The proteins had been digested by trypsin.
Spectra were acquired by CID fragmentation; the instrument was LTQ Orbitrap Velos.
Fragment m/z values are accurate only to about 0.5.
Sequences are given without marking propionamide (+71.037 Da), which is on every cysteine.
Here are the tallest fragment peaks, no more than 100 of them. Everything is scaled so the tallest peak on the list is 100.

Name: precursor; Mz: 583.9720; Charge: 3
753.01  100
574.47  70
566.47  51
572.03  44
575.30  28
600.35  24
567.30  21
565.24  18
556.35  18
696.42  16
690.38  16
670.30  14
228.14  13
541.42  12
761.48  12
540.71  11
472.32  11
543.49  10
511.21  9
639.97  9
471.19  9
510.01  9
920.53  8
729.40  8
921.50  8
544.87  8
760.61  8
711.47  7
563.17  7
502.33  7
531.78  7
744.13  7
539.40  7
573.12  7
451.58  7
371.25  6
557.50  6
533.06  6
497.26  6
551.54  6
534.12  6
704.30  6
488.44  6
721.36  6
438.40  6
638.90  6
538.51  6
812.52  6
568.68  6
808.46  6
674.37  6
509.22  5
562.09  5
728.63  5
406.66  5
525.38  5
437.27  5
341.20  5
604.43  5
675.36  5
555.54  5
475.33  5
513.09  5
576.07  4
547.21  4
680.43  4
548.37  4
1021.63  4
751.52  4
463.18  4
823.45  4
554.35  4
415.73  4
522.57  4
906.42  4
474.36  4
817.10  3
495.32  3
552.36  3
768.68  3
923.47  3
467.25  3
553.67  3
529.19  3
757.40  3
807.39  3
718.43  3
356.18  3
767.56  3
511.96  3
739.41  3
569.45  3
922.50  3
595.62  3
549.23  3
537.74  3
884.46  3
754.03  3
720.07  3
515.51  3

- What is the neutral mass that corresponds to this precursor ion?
  1748.894 Da. Working: subtract the proton mass 1.00728 from the m/z, then multiply by 3.

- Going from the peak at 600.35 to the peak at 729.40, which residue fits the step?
  That is a gap of 129.05, so it matches glutamate (E) (residue mass 129.04).

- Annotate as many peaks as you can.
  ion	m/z
y3 +PVR	371.25
y4 +T	472.32
y5 +A	543.49
y6 +G	600.35
y7 +E	729.40
y10 2+ +SYT	540.71
b2 +VQ	228.14
b3 +I	341.20
b6 +DTL	670.30
b7 +S	757.40
b8 +Y	920.53
b9 +T	1021.63
b9 2+	511.21
b12 2+ +EGA	639.97
b13 2+ +T	690.38
y13-H2O 2+	696.42
y14-H2O 2+	753.01

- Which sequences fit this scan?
  VQIDTLSYTEGATPVR (very high)

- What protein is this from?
  Heat shock protein 90 (Heat shock protein HtpG)(High temperature protein G) (htpG, Q18D10), residues 136 to 151.

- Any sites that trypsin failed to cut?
  None present.